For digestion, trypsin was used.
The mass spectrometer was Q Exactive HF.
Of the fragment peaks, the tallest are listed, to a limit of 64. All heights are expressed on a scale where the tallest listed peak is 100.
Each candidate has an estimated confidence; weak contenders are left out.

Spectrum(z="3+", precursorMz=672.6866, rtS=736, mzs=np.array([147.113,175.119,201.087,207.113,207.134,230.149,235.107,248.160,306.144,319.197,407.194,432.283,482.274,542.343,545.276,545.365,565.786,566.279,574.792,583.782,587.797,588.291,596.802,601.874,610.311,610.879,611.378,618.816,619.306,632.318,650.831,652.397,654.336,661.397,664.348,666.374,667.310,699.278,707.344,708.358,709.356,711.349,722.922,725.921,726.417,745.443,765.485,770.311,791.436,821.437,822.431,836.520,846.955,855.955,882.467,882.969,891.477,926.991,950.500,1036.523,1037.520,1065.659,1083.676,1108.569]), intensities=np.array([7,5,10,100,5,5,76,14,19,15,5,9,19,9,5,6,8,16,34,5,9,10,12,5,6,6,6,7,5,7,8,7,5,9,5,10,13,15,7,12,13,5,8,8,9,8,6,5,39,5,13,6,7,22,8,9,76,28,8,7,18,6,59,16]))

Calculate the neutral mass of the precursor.
Computed: 2015.038 Da. Method: (m/z − 1.00728) × 3.

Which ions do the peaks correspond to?
147.113 -> y1, 201.087 -> AE internal, 207.113 -> a2, 230.149 -> y2-H2O, 235.107 -> b2, 248.160 -> y2, 306.144 -> b3, 319.197 -> y3, 432.283 -> y4, 542.343 -> y10 2+, 545.365 -> y5, 610.879 -> y11 2+, 611.378 -> y11 2+ isotope, 652.397 -> y12-H2O 2+, 661.397 -> y12 2+, 725.921 -> y13 2+, 726.417 -> y13 2+ isotope, 745.443 -> y7, 791.436 -> y14 2+, 846.955 -> y15-H2O 2+, 855.955 -> y15 2+, 882.467 -> y16-H2O 2+, 882.969 -> y16-NH3 2+, 891.477 -> y16 2+, 926.991 -> y17 2+, 1065.659 -> y10-H2O, 1083.676 -> y10

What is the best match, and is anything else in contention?
YAAEMETHPLKAEIIATK
Match confidence: very high, 99%

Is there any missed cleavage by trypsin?
Missed sites: 1, after K11.

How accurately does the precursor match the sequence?
Error -0.9 ppm vs. calculated m/z 672.6872.

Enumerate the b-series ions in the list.
b2 and b3.

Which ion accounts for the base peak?
Identity of m/z 207.113: a2 - the first 2 residues (YA), charge 1+, minus CO.